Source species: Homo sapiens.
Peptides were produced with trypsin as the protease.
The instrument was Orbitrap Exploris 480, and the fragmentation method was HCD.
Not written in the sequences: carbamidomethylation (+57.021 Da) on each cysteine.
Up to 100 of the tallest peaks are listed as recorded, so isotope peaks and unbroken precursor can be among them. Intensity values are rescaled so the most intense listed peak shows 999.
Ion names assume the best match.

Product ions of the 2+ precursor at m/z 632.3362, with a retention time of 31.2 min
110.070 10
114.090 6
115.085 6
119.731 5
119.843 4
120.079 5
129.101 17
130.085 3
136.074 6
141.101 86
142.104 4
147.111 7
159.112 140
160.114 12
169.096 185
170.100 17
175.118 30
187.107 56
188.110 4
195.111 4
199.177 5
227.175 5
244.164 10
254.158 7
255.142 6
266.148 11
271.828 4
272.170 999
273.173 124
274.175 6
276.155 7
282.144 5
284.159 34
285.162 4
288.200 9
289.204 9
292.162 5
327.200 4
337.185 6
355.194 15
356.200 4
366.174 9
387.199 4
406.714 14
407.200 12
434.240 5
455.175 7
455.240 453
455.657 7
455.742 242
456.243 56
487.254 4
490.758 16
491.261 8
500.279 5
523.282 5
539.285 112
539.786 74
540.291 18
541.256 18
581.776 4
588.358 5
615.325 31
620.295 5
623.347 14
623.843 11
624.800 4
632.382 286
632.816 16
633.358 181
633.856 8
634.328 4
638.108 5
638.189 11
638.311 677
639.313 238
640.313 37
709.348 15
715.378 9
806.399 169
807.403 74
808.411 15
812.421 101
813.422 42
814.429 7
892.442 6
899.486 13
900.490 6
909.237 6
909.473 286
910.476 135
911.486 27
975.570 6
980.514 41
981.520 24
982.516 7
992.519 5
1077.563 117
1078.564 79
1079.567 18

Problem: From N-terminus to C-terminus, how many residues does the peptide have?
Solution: Number of residues: 12.

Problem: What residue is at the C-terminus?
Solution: Residue: arginine (R).

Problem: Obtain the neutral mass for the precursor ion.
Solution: Neutral mass = 2 × (m/z − 1.00728) = 1262.658 Da.

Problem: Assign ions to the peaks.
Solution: [(175.118, "y1 +R"), (272.170, "y2 +P"), (387.199, "y3 +D"), (500.279, "y4 +L"), (812.421, "y7 +PSQ"), (406.714, "y7++"), (909.473, "y8 +P"), (455.240, "y8++"), (980.514, "y9 +A"), (490.758, "y9++"), (1077.563, "y10 +P"), (539.285, "y10++"), (187.107, "b2 +SV"), (284.159, "b3 +P"), (355.194, "b4 +A"), (254.158, "y2-H2O"), (255.142, "y2-NH3"), (892.442, "y8-NH3"), (169.096, "b2-H2O"), (266.148, "b3-H2O"), (337.185, "b4-H2O"), (434.240, "b5-H2O"), (159.112, "a2"), (327.200, "a4"), (195.111, "int. PP"), (282.144, "int. PPS"), (523.282, "int. PPSQL"), (541.256, "int. PSQLD"), (638.311, "int. PPSQLD"), (160.114, "a2 M+1"), (170.100, "b2-H2O M+1"), (188.110, "b2 M+1"), (273.173, "y2 M+1"), (274.175, "y2 M+2"), (285.162, "b3 M+1"), (356.200, "b4 M+1"), (455.742, "y8++ M+1"), (456.243, "y8++ M+2"), (491.261, "y9++ M+1"), (539.786, "y10++ M+1"), (540.291, "y10++ M+2"), (639.313, "int. PPSQLD M+1"), (640.313, "int. PPSQLD M+2"), (813.422, "y7 M+1"), (814.429, "y7 M+2"), (910.476, "y8 M+1"), (911.486, "y8 M+2"), (981.520, "y9 M+1"), (982.516, "y9 M+2"), (1078.564, "y10 M+1"), (1079.567, "y10 M+2")]

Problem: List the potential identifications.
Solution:
  SVPAPPSQLDPR | very strong, 99%

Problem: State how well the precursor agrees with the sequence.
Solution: Theoretical m/z 632.3382; mass error -3.2 ppm.

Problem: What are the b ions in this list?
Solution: b2, b3 and b4.

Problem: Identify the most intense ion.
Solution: Identity of m/z 272.170: y2 - the last 2 residues (PR), charge 1+.

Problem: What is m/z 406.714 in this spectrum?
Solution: m/z 406.714: y7++, the last 7 residues (PSQLDPR), charge 2+.